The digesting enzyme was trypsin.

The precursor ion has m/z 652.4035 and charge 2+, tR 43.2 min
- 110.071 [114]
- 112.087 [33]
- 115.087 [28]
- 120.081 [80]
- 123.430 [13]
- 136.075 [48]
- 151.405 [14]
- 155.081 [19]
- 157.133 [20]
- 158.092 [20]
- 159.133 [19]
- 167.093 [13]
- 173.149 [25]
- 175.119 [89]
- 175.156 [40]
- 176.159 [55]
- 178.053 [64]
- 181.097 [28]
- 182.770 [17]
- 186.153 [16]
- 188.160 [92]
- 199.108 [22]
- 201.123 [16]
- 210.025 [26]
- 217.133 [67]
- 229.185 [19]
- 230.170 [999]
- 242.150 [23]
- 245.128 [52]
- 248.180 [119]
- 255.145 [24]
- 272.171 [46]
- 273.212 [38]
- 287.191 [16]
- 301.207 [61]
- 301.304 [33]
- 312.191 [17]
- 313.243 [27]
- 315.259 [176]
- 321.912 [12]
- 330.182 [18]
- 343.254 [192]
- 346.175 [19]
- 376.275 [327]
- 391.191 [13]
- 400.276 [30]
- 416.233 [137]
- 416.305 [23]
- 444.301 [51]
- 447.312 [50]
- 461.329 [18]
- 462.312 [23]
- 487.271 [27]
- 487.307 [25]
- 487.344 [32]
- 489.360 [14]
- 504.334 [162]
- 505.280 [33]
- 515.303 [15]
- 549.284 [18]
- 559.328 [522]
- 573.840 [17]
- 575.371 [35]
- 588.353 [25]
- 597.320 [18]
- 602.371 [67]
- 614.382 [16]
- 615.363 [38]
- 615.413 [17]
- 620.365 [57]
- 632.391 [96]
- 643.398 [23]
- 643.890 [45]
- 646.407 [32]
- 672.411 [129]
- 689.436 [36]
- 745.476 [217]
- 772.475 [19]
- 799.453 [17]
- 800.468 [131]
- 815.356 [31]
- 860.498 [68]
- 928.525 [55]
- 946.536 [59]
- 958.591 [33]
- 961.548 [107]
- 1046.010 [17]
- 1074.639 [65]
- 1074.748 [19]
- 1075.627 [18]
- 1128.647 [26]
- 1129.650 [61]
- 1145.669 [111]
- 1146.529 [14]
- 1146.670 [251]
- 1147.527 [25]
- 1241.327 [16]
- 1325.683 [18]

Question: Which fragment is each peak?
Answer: intact tag (230.170), b3 (559.328), y1 (376.275), y4 (745.476), b1 (343.254), a1 (315.259), y2 (504.334), b5 (800.468), b4 (672.411), y6 (961.548), y3 (632.391), y5 (860.498), b6 (928.525), b2 (444.301), precursor-NH3^2 (643.890), y3-NH3 (615.363), y2-NH3 (487.307), precursor-H2O^2 (643.398), a2 (416.305), a5 (772.475), y3-H2O (614.382)

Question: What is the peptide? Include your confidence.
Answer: [TMT6plex]-LTDLQQK[TMT6plex]
Estimated confidence: confident, 99%

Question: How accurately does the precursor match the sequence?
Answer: Theoretical m/z 652.4029; mass error +0.9 ppm.

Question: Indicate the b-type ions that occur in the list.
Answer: b1, b2, b3, b4, b5 and b6.

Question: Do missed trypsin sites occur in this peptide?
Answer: Zero missed sites.